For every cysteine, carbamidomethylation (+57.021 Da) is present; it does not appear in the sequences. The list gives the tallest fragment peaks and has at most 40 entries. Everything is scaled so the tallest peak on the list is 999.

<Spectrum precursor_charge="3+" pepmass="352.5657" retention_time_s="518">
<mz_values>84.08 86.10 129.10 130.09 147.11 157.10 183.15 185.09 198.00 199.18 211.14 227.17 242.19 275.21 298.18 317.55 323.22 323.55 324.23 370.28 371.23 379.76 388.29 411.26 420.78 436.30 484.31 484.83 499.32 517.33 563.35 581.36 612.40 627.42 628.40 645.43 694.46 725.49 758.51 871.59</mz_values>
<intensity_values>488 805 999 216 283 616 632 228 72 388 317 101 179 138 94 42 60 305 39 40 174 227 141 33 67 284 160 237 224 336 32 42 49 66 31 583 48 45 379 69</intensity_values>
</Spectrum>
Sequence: SPIIKELKK
Match probability: 99%
PTMs: none
Elemental formula: C49H90N12O13
Monoisotopic mass: 1054.6750 Da
Intensity explained: 96%
Protein match: Histidine kinase/HSP90-like ATPase domain-containing protein (SMACR_04445, A0A8S8ZWW4)
Protein positions: 618-626
Protein's organism: Sordaria macrospora
Precursor neutral mass: 1054.675 Da
Stretches of unproven order: none
What each peak is:
| m/z | ion |
|---|---|
| 84.08 | K-NH3 immonium |
| 86.10 | L/I immonium |
| 129.10 | y1-H2O |
| 130.09 | y1-NH3 |
| 147.11 | y1 |
| 157.10 | a2 |
| 183.15 | int PI-CO |
| 185.09 | b2 |
| 199.18 | int II-CO |
| 211.14 | int PI |
| 227.17 | int II |
| 242.19 | int IK |
| 275.21 | y2 |
| 298.18 | b3 |
| 323.22 | y5++ |
| 323.55 | y8+++ |
| 324.23 | int PII |
| 370.28 | y3-H2O |
| 371.23 | int IKE |
| 379.76 | y6++ |
| 388.29 | y3 |
| 411.26 | b4 |
| 436.30 | y7++ |
| 484.31 | int IIKE |
| 484.83 | y8++ |
| 499.32 | y4-H2O |
| 517.33 | y4 |
| 627.42 | y5-H2O |
| 628.40 | y5-NH3 |
| 645.43 | y5 |
| 758.51 | y6 |
| 871.59 | y7 |

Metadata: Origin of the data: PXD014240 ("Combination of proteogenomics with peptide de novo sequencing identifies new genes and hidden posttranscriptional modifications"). Biological source: Sordaria macrospora. Sample details: strain: R19027 (wild type); genotype: wild type; genome: PRJNA391581; material: mycelium; time: 7 days; medium: BMM liquid medium; method: trypsin digestion, pH 8. The peptides come from proteins digested with trypsin.